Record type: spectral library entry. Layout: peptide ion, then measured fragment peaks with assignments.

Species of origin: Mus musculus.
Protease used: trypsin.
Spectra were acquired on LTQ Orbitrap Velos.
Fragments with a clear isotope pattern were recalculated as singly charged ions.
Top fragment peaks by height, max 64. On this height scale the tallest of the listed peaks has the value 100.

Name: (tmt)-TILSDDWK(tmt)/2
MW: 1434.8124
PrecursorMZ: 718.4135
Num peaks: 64
136.076 2
155.126 2
157.133 2
159.092 6 W immonium
173.150 9
175.120 2
175.157 9
186.153 5
187.145 1
188.160 11
199.178 2
229.167 4
230.171 94 cleaved tag
259.196 2
272.173 8
287.193 10
303.224 23 a1
313.209 5
330.213 2
330.270 2
331.219 62 b1
372.283 2
376.277 32 y1
400.276 4
405.231 2
406.232 4
408.239 2
416.308 17 a2
426.292 5 b2-H2O
431.180 1 LSDD internal
444.303 47 b2
529.393 5 a3
557.388 26 b3
561.352 3
562.357 74 y2
644.422 6 b4
645.407 2
677.384 28 y3
687.454 1
695.416 1
696.411 2
709.412 2 precursor-H2O²⁺
709.907 3 precursor-NH3²⁺
759.448 24 b5
792.411 10 y4
802.486 3
856.466 3 b6-H2O
873.475 2
874.476 47 b6
879.444 24 y5
992.531 23 y6
1032.559 3 a7
1033.584 2
1060.553 7 b7
1078.559 3
1105.612 9 y7
1188.653 1
1206.659 12
1234.652 1
1260.681 9
1262.664 2
1263.691 1
1278.697 100
1435.823 55 precursor
Confidence: firm

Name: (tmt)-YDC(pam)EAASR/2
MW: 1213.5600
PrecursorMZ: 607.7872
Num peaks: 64
102.055 11 E immonium
112.087 8 R-NH3 immonium
115.087 5 AA-CO internal
116.070 6
136.076 3 Y immonium
143.083 2 AA internal
147.059 9
158.093 13 y1-NH3
159.077 3 AS internal
173.149 1
175.119 37 y1
186.154 2
188.160 5
199.072 2
202.120 2
227.114 2
229.169 1
230.170 33 cleaved tag
244.138 1 y2-H2O
245.125 13 y2-NH3
262.151 5 y2
290.082 3 DC(pam) internal
298.152 2
304.097 3 C(pam)E internal
314.096 1
316.162 5 y3-NH3
327.659 3
333.190 4 y3
351.134 1
353.665 3
365.240 6 a1
375.133 5 C(pam)EA internal
386.213 1 y4-H2O
387.200 3 y4-NH3
393.234 7 b1
404.226 20 y4
406.174 1
419.124 4 DC(pam)E internal
436.276 3
490.159 3 DC(pam)EA internal
508.142 1
508.261 31 b2
533.269 3 y5
572.270 1
577.283 5
654.309 4 a3
682.309 15 b3
689.298 3 y6-H2O
707.315 40 y6
783.356 11 a4
805.310 3 y7-NH3
811.351 34 b4
822.343 14 y7
854.397 6 a5
882.388 26 b5
925.437 2
953.429 10 b6
985.403 12
1012.472 1
1040.421 19
1057.443 100
1060.451 29
1196.554 4
1214.568 67 precursor
Confidence: firm

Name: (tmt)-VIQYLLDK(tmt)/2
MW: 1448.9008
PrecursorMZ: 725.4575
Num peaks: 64
101.071 2 Q immonium
101.099 1
120.081 4
136.076 2 Y immonium
159.133 1
173.150 4
175.156 5
176.160 6
188.160 6
222.908 1
225.123 2
229.166 4
230.170 100 cleaved tag
242.150 8 IQ internal
248.180 1
249.159 2
264.134 2 QY-CO internal
283.758 1
292.130 3 QY internal
301.244 41 a1
328.231 2
328.258 2
329.239 59 b1
375.273 1
376.276 49 y1
405.214 8 IQY internal
414.330 7 a2
441.315 1
442.323 31 b2
459.355 2
473.328 1
491.303 17 y2
518.308 2
541.385 1
542.386 5 a3
559.355 1
570.381 36 b3
598.084 1
602.372 1
603.386 2
604.387 22 y3
705.452 9 a4
716.947 2 precursor-NH3²⁺
717.472 17 y4
732.447 1
733.445 25 b4
818.537 3 a5
846.529 20 b5
880.534 17 y5
931.623 1 a6
959.614 7 b6
991.567 3 y6-NH3
992.583 1
1008.594 12 y6
1074.638 9 b7
1075.627 5
1092.650 2
1121.677 15 y7
1220.748 3
1275.773 2
1291.784 44
1296.774 2
1449.912 34 precursor
1450.433 1
Confidence: firm